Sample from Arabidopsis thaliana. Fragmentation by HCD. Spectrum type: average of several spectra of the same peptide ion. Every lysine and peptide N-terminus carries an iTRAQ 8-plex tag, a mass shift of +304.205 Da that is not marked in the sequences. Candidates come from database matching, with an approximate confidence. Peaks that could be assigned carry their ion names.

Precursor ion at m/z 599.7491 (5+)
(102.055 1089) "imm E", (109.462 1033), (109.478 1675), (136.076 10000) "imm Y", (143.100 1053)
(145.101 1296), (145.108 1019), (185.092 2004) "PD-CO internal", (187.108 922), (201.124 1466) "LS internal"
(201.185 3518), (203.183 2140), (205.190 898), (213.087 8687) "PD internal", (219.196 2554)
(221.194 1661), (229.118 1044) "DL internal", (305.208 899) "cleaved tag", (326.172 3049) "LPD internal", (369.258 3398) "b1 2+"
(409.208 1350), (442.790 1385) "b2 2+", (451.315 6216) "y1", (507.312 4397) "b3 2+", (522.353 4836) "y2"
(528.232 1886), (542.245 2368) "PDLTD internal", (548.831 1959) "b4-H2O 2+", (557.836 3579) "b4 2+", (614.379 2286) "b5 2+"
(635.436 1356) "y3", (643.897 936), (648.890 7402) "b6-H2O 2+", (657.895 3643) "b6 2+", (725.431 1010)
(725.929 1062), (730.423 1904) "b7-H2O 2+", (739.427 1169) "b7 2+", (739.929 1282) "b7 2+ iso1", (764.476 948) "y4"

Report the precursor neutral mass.
Multiplying (m/z − 1.00728) by 5 gives a neutral mass of 2993.709 Da.

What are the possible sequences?
1. KFETLSYLPDLTDVELAK (prob. 99%)

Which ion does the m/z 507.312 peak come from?
m/z 507.312: b3 2+, the first 3 residues (KFE), charge 2+.

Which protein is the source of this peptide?
Ribulose bisphosphate carboxylase small subunit 1B, chloroplastic (RBCS-1B, P10796), residues 66 to 83.

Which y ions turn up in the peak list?
y1, y2, y3 and y4.